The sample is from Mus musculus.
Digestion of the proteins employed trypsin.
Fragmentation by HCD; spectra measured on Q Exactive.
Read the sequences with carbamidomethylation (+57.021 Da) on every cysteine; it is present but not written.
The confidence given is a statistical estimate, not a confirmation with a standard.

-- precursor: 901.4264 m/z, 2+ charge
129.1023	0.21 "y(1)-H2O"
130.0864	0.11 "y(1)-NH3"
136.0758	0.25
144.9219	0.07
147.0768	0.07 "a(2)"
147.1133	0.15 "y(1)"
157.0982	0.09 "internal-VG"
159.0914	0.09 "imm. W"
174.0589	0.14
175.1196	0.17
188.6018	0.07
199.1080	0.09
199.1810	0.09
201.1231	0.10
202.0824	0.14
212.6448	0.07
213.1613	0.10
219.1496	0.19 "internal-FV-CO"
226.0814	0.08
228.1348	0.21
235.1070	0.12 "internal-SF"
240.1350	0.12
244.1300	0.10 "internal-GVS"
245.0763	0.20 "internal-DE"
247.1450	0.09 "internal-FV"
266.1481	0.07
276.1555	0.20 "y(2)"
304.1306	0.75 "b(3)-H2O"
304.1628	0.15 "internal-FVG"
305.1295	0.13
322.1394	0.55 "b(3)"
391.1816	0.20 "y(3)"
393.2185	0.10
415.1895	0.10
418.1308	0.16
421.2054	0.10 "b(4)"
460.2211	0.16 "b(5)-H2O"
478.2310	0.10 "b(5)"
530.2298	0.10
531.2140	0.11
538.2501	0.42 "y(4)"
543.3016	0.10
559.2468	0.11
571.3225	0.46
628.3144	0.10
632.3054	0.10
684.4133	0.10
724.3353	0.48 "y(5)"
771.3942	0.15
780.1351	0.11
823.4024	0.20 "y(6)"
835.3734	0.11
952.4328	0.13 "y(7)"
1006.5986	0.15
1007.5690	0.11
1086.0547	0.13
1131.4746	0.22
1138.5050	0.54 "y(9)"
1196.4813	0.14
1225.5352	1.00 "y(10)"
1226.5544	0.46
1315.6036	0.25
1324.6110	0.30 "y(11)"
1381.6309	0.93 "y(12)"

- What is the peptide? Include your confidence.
    SSFVGVSGEEVWFDEK - 0.99

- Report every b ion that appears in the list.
  b3, b4 and b5.

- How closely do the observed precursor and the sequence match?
  Referenced to the computed m/z of 901.4176, the error is +9.8 ppm.